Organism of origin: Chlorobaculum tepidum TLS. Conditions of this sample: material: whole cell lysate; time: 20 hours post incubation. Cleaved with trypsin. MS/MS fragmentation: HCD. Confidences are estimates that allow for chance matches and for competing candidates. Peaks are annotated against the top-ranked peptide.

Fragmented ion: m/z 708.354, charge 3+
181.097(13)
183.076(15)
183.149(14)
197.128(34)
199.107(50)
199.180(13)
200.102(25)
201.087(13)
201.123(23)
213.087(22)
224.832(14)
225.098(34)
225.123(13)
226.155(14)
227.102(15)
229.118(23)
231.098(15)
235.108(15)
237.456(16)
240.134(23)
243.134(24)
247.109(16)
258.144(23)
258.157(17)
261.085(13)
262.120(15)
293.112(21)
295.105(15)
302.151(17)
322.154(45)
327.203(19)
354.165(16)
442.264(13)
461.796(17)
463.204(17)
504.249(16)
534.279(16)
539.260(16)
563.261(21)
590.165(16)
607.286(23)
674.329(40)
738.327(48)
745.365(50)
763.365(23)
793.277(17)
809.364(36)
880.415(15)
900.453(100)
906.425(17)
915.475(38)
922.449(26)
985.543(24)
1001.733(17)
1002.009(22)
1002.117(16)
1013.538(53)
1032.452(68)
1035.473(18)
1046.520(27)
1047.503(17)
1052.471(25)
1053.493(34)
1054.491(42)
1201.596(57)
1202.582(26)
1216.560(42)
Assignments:
y2-CH4SO+ 258.157
int GIM 302.151
y2+ 322.154
y5+ 607.286
y6-CH4SO+ 674.329
y6+ 738.327
y7-CH4SO+ 745.365
y7+ 809.364
b9+ 900.453
y9-CH4SO+ 915.475
y8+ 922.449
a10+ 985.543
b10+ 1013.538
b12+ 1201.596
Best match: RAGTENTLGIMGLAMAVDM[Oxidation]R
How sure: fairly confident
Calculated mass: 2122.0333 Da
Intensity explained: 34%
Bonds covered: 7 of 19
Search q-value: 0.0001
Neutral mass: 2122.040 Da